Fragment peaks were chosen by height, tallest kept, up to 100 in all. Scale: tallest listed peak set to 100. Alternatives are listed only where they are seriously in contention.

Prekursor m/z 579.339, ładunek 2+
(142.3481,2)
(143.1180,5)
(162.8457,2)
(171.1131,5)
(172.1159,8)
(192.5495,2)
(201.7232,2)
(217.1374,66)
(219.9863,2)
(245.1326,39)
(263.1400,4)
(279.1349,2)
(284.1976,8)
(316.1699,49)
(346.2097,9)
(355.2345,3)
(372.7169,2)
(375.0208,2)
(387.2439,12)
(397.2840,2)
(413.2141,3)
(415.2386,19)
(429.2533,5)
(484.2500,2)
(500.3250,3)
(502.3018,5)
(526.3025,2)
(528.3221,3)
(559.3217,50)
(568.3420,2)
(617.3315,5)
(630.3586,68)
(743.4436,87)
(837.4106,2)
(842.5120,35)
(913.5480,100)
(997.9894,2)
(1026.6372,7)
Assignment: MIAVLAGGVGAAK
Conf.: 0.99
Chemical formula: C51H92N14O14S | Theoretical neutral mass: 1156.6638 Da | Bonds covered: 8 of 12 | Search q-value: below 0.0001 | Protein: 2-phospho-L-lactate transferase (cofD, A0A0D8FXU7) | Location: 1-13 | Measured neutral mass: 1156.663 Da | Order taken from the database: G8-V9, G10-K13
Ions assigned:
- 143.12: int. AV-CO
- 171.11: int. AV
- 217.14: a2
- 245.13: b2
- 284.20: int. IAV
- 316.17: b3
- 346.21: y4
- 355.23: int. AVLA
- 387.24: a4
- 397.28: int. IAVL
- 415.24: b4
- 500.33: a5
- 502.30: y6
- 528.32: b5
- 559.32: y7
- 630.36: y8
- 743.44: y9
- 842.51: y10
- 913.55: y11
- 1026.64: y12

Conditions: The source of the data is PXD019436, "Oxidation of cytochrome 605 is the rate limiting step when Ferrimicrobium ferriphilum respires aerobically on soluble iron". Organism: Ferrimicrobium acidiphilum DSM 19497. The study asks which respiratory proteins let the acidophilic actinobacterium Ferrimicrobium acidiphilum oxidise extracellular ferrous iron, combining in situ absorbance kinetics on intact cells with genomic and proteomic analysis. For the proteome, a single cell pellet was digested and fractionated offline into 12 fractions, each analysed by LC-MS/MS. Conditions of this sample: strain: DSM 19497; material: cells. Enzymatic digestion was performed using trypsin. The peptide ions were fragmented by HCD; the mass spectrometer was Orbitrap Fusion.